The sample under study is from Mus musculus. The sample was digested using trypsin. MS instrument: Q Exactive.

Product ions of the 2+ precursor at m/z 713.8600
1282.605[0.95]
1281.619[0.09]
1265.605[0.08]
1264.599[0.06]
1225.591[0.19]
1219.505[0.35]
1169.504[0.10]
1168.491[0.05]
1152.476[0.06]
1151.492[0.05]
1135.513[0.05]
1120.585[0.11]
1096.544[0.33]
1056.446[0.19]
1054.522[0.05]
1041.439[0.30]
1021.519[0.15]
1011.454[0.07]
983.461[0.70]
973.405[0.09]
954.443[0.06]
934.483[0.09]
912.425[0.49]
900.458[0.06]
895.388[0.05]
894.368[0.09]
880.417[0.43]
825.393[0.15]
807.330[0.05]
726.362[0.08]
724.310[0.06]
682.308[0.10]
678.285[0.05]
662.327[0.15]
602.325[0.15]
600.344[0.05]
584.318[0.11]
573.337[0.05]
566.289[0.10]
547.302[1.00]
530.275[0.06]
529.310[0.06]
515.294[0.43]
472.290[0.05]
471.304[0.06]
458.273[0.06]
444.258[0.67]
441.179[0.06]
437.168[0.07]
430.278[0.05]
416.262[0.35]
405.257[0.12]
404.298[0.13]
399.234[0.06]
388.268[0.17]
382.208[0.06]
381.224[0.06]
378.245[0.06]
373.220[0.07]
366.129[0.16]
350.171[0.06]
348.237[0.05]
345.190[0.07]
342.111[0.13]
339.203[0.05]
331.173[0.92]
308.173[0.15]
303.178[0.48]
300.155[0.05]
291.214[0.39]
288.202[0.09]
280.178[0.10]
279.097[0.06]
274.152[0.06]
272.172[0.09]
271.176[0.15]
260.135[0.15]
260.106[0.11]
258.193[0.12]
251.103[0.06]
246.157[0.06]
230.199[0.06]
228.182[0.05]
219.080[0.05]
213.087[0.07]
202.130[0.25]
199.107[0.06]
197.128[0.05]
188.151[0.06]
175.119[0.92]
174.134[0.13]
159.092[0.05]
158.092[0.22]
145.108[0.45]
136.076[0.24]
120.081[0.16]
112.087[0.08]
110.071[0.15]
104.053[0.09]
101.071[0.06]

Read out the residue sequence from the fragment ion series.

The 2+ precursor at m/z 713.8600 corresponds to a neutral mass of 1425.705 Da.

Series: y; read from: C-terminus; start: water plus a proton (19.018):
y1 175.119: +156.101 = R
y2 288.202: +113.083 = L/I
y3 416.262: +128.060 = Q
y4 547.302: +131.040 = M
y5 662.327: +115.025 = D
y6 825.393: +163.066 = Y
y7 912.425: +87.032 = S
y8 983.461: +71.036 = A
y9 1096.544: +113.083 = L/I
y10 1225.591: +129.047 = E
Intact peptide (MH+) less the final y ion: 201.12 = G with the terminal +144.10

b ions, from the N-terminus, starting at a proton (1.007):
b1 202.130: +201.123 = G with the terminal +144.10
b2 331.173: +129.043 = E
b3 444.258: +113.085 = L/I
b4 515.294: +71.036 = A
b5 602.325: +87.031 = S
b7 880.417: +278.092 = a gap consistent with D + Y, or F + M, or M + M(+15.99)
b8 1011.454: +131.037 = M
From the last b ion to the whole peptide (MH+ - H2O): 397.25 = a gap that this step does not resolve

(+144.10)-GELASYDMQLR matches; calculated mass 1425.704 Da. The steps do not tell L from I, so the letters chosen there are not shown by the ladders.

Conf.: 0.99
Annotation: imm Q (101.071) | imm M (104.053) | imm R-NH3 (112.087) | imm Y (136.076) | tag ion (145.108) | y1-NH3+ (158.092) | a1+ (174.134) | y1+ (175.119) | b1+ (202.130) | internal SY (251.103) | internal MQ (260.106) | y2-NH3+ (271.176) | internal YD (279.097) | y2+ (288.202) | a2+ (303.178) | b2+ (331.173) | internal SYD (366.129) | y3-NH3+ (399.234) | y3+ (416.262) | internal ASYD (437.168) | b3+ (444.258) | b4+ (515.294) | y4-NH3+ (530.275) | y4+ (547.302) | b5-H2O+ (584.318) | b5+ (602.325) | y5+ (662.327) | y6+ (825.393) | b7+ (880.417) | y7+ (912.425) | y8+ (983.461) | b8+ (1011.454) | y9+ (1096.544) | y10+ (1225.591)